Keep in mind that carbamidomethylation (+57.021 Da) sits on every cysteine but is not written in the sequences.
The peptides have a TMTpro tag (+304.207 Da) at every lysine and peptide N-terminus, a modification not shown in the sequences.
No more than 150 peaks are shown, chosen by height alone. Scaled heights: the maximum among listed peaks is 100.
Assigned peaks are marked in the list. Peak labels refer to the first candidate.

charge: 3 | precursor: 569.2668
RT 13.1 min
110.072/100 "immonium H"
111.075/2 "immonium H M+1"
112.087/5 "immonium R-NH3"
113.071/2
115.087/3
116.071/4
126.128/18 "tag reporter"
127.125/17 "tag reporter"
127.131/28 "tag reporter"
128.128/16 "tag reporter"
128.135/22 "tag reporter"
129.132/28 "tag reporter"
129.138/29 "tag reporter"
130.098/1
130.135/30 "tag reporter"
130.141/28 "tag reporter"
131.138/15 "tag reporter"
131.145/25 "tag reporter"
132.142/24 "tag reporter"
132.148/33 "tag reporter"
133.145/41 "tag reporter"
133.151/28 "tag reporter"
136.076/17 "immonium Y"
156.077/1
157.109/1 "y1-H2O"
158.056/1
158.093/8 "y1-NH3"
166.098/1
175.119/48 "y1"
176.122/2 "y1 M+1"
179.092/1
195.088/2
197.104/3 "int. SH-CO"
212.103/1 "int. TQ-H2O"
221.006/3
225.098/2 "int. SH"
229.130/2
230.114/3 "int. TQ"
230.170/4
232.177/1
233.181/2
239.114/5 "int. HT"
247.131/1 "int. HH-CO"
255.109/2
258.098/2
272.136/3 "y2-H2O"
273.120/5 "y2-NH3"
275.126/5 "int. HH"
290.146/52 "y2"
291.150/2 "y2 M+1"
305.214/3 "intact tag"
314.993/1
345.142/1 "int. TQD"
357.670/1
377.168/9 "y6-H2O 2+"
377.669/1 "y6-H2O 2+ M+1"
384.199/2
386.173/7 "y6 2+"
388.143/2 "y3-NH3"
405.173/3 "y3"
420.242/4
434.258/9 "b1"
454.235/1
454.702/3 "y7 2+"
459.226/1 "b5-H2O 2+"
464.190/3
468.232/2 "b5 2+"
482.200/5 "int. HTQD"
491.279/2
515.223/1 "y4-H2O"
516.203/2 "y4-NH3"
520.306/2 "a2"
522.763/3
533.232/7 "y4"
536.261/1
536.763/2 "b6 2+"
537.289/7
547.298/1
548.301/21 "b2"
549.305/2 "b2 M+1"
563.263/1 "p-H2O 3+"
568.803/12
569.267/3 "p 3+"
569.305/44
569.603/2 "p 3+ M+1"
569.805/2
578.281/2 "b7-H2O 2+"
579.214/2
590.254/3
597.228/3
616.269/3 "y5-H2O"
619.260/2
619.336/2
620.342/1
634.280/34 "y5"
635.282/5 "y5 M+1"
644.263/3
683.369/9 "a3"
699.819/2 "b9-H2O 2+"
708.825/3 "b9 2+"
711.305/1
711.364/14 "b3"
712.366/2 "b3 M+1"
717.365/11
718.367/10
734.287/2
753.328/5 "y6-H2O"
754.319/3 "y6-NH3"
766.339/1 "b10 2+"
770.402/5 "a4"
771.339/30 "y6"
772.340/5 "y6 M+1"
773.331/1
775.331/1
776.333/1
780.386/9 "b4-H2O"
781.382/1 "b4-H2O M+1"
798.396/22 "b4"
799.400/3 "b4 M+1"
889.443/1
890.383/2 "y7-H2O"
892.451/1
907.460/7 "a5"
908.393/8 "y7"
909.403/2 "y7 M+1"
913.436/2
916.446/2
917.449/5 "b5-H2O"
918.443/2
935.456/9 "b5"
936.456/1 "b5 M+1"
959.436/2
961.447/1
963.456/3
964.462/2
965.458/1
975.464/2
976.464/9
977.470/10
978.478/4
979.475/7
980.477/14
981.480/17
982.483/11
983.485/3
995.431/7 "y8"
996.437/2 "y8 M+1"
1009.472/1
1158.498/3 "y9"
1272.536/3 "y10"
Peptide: ENYSHHTQDDR (99%)
Modifications: only the fixed ones | Elemental formula: C64[13C]7H105N21[15N]2O26 | Error: +0.5 ppm | Cleavages seen: 10 of 10 | Protein: TATA-binding protein-associated factor 2N (TAF15, Q92804) | Protein's organism: Homo sapiens | Order not fixed by the main ion series: none

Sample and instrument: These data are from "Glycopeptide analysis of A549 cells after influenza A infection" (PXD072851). Conditions of this sample: organism: Homo sapiens; influenza A virus; strain: A549; material: cells; fraction: F14. The proteins were cleaved with trypsin. MS2 fragmentation method: HCD.